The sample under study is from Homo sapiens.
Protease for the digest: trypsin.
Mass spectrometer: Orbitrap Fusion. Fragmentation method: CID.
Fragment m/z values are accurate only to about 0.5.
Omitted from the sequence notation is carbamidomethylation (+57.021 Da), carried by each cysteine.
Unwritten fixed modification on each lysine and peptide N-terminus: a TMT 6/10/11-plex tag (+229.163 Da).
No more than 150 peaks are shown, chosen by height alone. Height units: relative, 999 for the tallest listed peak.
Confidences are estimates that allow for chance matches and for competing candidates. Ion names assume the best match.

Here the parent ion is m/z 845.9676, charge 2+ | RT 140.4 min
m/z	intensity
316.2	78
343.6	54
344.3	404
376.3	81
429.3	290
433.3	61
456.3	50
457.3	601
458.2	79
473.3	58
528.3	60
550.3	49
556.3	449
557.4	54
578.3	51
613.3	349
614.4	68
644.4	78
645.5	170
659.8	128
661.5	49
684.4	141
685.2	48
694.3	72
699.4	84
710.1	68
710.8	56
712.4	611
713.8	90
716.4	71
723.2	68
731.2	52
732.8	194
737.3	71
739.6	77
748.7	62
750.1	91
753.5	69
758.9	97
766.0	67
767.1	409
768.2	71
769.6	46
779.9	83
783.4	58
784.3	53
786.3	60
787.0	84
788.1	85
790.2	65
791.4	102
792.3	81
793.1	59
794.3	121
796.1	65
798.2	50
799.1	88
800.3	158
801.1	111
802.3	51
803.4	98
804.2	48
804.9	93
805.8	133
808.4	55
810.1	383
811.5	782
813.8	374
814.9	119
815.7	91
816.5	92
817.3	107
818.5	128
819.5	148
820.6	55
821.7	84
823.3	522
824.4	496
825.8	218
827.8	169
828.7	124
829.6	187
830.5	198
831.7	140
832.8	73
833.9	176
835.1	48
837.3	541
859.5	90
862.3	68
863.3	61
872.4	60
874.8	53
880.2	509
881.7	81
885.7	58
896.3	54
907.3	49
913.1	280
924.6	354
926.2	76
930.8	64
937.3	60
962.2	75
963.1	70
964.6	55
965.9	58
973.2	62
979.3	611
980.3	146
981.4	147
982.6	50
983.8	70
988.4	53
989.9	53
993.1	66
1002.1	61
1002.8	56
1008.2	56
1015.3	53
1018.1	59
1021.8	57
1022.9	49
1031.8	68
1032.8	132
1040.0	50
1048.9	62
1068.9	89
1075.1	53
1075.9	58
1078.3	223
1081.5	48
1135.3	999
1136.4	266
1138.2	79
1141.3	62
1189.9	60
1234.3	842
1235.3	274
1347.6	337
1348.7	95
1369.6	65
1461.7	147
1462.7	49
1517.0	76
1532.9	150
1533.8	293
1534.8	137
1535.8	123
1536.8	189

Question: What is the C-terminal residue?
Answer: Arginine, i.e. R.

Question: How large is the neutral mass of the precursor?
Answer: Taking the proton mass 1.00728 off the m/z and then multiplying by 2 gives 1689.921 Da.

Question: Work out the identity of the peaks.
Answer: 316.2 a1; 344.3 b1; 429.3 a2; 457.3 b2; 458.2 b2 isotope; 528.3 a3; 550.3 y4; 556.3 b3; 557.4 b3 isotope; 613.3 b4; 614.4 b4 isotope; 684.4 a5; 694.3 b5-H2O; 710.1 y5; 712.4 b5; 767.1 y6; 768.2 y6 isotope; 794.3 b6-NH3; 811.5 b6; 837.3 precursor-H2O^2+; 880.2 y7; 924.6 b7; 964.6 b8-NH3; 979.3 y8; 980.3 y8 isotope; 981.4 b8; 1078.3 y9; 1135.3 y10; 1136.4 y10 isotope; 1234.3 y11; 1235.3 y11 isotope; 1347.6 y12; 1348.7 y12 isotope; 1369.6 b11

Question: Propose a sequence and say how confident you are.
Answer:
1. NIVGVVLGCNNFR | 99%

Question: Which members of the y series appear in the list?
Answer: y4, y5, y6, y7, y8, y9, y10, y11 and y12.

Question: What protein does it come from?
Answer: Methionine synthase (MTR, Q99707), residues 790 to 802.

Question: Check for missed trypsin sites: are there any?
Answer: There are none.

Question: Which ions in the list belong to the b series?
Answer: b1, b2, b3, b4, b5, b6, b7, b8 and b11.